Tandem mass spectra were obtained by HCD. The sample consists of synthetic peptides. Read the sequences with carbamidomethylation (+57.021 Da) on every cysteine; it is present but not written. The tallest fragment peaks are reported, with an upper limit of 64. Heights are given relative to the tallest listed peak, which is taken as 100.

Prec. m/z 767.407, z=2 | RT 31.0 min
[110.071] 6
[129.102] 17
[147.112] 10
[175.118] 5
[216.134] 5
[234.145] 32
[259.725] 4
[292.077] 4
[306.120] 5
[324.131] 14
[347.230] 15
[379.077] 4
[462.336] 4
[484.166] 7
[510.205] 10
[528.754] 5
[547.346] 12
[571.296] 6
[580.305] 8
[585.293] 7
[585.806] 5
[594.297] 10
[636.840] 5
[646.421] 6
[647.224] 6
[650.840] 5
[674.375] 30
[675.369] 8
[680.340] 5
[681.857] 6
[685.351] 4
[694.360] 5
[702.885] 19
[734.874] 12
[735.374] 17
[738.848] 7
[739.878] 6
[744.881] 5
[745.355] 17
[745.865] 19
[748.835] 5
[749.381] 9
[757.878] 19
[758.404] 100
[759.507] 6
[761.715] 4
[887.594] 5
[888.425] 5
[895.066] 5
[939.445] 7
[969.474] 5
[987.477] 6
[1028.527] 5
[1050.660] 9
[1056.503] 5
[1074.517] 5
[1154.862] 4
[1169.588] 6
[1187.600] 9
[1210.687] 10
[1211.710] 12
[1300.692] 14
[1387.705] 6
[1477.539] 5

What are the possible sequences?
EGHCYKLVSIISK
Match confidence: 99%
Other possibilities: none

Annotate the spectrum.
110.071 immonium H
129.102 y1-H2O
147.112 y1
216.134 y2-H2O
234.145 y2
306.120 b3-H2O
324.131 b3
347.230 y3
484.166 b4
528.754 b9-H2O^2+
547.346 y5
585.293 b10-H2O^2+
594.297 b10^2+
646.421 y6
647.224 b5
650.840 b11^2+
674.375 y11^2+
685.351 b12-H2O^2+
694.360 b12^2+
702.885 y12^2+
758.404 prec-H2O^2+
759.507 y7
887.594 y8
969.474 b8-H2O
987.477 b8
1050.660 y9
1056.503 b9-H2O
1074.517 b9
1169.588 b10-H2O
1187.600 b10
1210.687 y10
1300.692 b11
1387.705 b12

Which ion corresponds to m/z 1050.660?
The ion at m/z 1050.660 is y9, corresponding to the last 9 residues (YKLVSIISK), charge 1+.

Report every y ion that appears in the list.
y1, y2, y3, y5, y6, y7, y8, y9, y10, y11 and y12.

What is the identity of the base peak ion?
m/z 758.404: prec-H2O^2+, the whole peptide after loss of water.